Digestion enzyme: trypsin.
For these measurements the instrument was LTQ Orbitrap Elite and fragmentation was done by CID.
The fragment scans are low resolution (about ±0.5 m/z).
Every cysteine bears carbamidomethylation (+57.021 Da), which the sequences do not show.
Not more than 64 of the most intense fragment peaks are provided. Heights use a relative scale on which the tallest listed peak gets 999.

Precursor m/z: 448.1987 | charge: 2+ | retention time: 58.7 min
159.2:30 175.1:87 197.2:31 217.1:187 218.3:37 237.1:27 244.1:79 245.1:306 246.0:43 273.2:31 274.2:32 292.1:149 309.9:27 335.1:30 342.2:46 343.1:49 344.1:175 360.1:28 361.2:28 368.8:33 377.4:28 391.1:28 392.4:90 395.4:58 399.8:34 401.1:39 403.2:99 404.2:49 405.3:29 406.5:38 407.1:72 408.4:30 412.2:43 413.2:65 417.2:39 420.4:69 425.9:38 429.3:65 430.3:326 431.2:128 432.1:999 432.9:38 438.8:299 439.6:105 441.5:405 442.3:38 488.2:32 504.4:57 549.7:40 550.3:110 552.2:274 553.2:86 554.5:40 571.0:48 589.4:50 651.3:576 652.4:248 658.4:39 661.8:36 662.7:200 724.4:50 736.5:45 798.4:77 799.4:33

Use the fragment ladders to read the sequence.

With a charge of 2+, the precursor at m/z 448.1987 amounts to 894.383 Da as a neutral molecule.

y ladder (C-terminus first), start = water + proton (19.018):
y1 175.1: +156.1 = R
y2 335.1: +160.0 = C(+57.02)
y3 392.4: +57.3 = G
y4 552.2: +159.8 = C(+57.02)
y5 651.3: +99.1 = V
y6 798.4: +147.1 = F
MH+ minus the last y ion: 97.0 = P

b-ion ladder, read starting at the N-terminus, from a single proton (1.007):
b2 245.1: +244.1 = possibly D + E, or F + P, or L/I + M, or M(+15.99) + P
b3 344.1: +99.0 = V

Record: peptide PFVCGCR, matched; mass 894.384 Da, calculated.

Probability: 99%
Peak labels:
- y5, 651.3
- b2, 245.1
- y4, 552.2
- y5 isotope, 652.4
- a2, 217.1
- b3, 344.1
- y3, 392.4
- y1, 175.1
- y4 isotope, 553.2
- y6, 798.4
- y6 isotope, 799.4
- y2, 335.1